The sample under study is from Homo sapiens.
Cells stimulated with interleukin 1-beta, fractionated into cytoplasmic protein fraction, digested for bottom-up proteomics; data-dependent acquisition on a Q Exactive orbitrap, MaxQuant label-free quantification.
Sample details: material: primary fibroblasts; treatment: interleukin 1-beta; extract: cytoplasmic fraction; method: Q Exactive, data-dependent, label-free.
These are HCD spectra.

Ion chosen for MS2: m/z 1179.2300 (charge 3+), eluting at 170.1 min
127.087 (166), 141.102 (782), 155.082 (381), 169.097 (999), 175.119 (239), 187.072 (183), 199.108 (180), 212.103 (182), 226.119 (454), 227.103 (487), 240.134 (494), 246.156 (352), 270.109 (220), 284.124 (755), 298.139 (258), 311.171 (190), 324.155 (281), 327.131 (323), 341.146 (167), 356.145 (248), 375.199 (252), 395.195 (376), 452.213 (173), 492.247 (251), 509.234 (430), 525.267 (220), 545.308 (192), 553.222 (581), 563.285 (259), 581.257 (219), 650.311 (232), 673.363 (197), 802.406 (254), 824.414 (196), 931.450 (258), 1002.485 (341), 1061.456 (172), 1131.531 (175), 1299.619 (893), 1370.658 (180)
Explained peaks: 175.119 y1 +R, 246.156 y2 +A, 375.199 y3 +E, 545.308 y5 +AV, 673.363 y6 +Q, 802.406 y7 +E, 931.450 y8 +E, 1002.485 y9 +A, 1131.531 y10 +E, 1299.619 y12 +PA, 650.311 y12++, 1370.658 y13 +A, 240.134 a3, 212.103 int(GPG), 226.119 int(PAG), 270.109 int(PGD), 284.124 int(GEP), 298.139 int(EPA), 311.171 int(PAAA), 327.131 int(GPGD), 341.146 int(GPGE), 356.145 int(EPE), 509.234 int(PAGPGE), 553.222 int(PEGPGD)
Top hit: [Acetyl]-PAGLGELGEPAGPGEPEGPGDPAAAPAEAEEQAVEAR (prob. 0.90)
Modified residues: acetylation on the N-terminus; Formula: C150H231N41O58; Mass error: +8.3 ppm; Organism: Homo sapiens